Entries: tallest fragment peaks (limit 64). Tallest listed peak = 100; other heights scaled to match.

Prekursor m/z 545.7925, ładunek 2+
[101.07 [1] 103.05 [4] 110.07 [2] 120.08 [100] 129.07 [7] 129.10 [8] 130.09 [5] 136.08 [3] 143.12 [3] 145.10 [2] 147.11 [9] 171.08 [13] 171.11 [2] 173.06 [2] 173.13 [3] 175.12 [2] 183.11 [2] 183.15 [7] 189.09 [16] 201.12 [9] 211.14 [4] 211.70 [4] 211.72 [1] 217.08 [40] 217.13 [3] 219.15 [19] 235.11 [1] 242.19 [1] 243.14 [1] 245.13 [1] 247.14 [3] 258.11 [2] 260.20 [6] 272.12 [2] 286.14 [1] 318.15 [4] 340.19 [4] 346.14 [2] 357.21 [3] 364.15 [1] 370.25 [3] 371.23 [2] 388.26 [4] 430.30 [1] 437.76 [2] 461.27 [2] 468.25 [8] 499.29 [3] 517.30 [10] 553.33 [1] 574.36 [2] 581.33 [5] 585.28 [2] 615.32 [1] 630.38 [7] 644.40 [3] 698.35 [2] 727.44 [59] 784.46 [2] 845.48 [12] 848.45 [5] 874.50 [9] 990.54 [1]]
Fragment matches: 101.07: imm. Q | 120.08: imm. F | 129.10: y1-18 | 130.09: y1-17 | 147.11: y1 | 183.15: internal-PI-28 | 189.09: a2 | 211.14: internal-PI | 217.08: b2 | 217.13: internal-FP-28 | 242.19: y2-18 | 243.14: internal-IE | 245.13: internal-FP | 258.11: internal-EQ | 260.20: y2 | 340.19: internal-PIE | 346.14: b3-18 | 364.15: b3 | 370.25: y3-18 | 371.23: y3-17 | 388.26: y3 | 437.76: y7(2+) | 468.25: internal-PIEQ | 499.29: y4-18 | 517.30: y4 | 581.33: internal-PIEQL | 630.38: y5 | 727.44: y6 | 874.50: y7
Best hit: TDFPIEQLK (99%)
Error: -0.2 ppm | Matched intensity: 72% | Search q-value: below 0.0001

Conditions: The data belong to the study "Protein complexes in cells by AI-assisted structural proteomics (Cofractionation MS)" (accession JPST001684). The material is from Bacillus subtilis subsp. subtilis str. 168. Sample details: strain: 168. The protease used was trypsin. Instrument: Q Exactive.